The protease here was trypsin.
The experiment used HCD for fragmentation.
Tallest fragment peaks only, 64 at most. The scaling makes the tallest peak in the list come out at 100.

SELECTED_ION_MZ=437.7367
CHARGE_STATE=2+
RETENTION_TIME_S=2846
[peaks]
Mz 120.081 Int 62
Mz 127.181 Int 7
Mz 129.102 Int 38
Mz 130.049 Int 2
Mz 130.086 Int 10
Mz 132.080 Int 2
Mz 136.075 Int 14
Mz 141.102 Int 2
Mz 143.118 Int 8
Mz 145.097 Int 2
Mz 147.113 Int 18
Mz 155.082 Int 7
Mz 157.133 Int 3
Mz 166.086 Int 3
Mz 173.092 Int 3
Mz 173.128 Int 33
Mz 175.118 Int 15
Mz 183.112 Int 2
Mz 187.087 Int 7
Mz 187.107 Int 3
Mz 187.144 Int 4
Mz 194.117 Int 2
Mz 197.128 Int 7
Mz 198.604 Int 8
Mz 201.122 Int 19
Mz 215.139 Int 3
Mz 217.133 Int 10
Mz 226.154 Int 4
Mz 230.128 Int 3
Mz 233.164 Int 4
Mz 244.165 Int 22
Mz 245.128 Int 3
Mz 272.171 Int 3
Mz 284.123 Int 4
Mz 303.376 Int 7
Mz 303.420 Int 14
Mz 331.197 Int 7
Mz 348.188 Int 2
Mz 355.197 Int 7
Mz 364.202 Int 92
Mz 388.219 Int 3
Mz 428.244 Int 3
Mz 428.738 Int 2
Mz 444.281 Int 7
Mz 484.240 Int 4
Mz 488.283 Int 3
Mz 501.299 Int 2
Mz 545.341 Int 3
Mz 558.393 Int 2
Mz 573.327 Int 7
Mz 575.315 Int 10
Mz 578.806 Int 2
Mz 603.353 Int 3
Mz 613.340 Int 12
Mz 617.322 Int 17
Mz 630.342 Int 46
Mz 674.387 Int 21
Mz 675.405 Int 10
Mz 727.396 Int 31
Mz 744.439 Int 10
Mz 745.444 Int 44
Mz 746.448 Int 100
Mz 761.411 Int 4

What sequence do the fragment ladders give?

The precursor ion at m/z 437.7367 carries charge 2+, so its neutral mass is 873.459 Da.

The y ladder begins at 19.018 (water plus a proton) and is read from the C-terminus:
y1 147.113: +128.095 = K
y2 244.165: +97.052 = P
y3 331.197: +87.032 = S
y4 444.281: +113.084 = L/I
y5 573.327: +129.046 = E
y6 630.342: +57.015 = G
y7 727.396: +97.054 = P
MH+ exceeds the last y ion by 147.07, corresponding to F

The peptide matched here is FPGELSPK; its mass is calculated as 873.460 Da. The mass differences alone cannot distinguish L from I.

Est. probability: 0.99
Fragment matches: y7^2+ at 364.202, Imm-F at 120.081, y6 at 630.342, y1-H2O at 129.102, y7 at 727.396, y2 at 244.165, y1 at 147.113, a2 at 217.133, y1-NH3 at 130.086, y7-H2O^2+ at 355.197, y4 at 444.281, y5 at 573.327, y3 at 331.197, PGELS internal at 484.240, PGE internal at 284.123, y2-H2O at 226.154, b2 at 245.128